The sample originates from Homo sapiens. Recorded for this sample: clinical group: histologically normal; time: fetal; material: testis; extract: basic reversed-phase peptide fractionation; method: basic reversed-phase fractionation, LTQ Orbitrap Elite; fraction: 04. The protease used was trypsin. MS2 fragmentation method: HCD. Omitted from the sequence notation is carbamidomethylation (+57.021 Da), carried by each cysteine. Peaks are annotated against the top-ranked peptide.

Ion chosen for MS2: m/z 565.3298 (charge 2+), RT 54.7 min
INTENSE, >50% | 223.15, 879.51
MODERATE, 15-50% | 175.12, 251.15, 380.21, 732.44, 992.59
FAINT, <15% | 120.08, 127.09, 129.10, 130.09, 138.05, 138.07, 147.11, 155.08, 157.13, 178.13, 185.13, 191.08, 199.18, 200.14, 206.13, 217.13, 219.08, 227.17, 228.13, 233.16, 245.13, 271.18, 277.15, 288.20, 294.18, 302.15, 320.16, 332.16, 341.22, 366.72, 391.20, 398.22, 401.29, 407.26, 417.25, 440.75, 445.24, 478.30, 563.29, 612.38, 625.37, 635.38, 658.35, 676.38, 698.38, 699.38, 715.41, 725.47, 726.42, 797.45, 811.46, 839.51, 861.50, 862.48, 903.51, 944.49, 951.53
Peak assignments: 120.08 = imm(F), 175.12 = y1, 199.18 = int. LI-CO, 217.13 = int. FP-CO, 223.15 = a2, 227.17 = int. LI, 245.13 = int. FP, 251.15 = b2, 271.18 = y2-NH3, 288.20 = y2, 332.16 = int. PFS, 366.72 = y6^2+, 380.21 = b3-H2O, 398.22 = b3, 401.29 = y3, 445.24 = int. PFSL, 635.38 = y5, 715.41 = y6-NH3, 732.44 = y6, 861.50 = y7-H2O, 862.48 = y7-NH3, 879.51 = y7, 992.59 = y8
Candidate: HIFPFSLIR
Confidence: confident
PTMs: none; Mass error: +0.6 ppm; Matched intensity: 66%; Backbone bonds with an ion: 7 of 8; From protein: Long-chain fatty acid transport protein 3 (SLC27A3, Q5K4L6); Taxon: Homo sapiens; Precursor neutral mass: 1128.645 Da; Residues the ladder does not order: F5-S6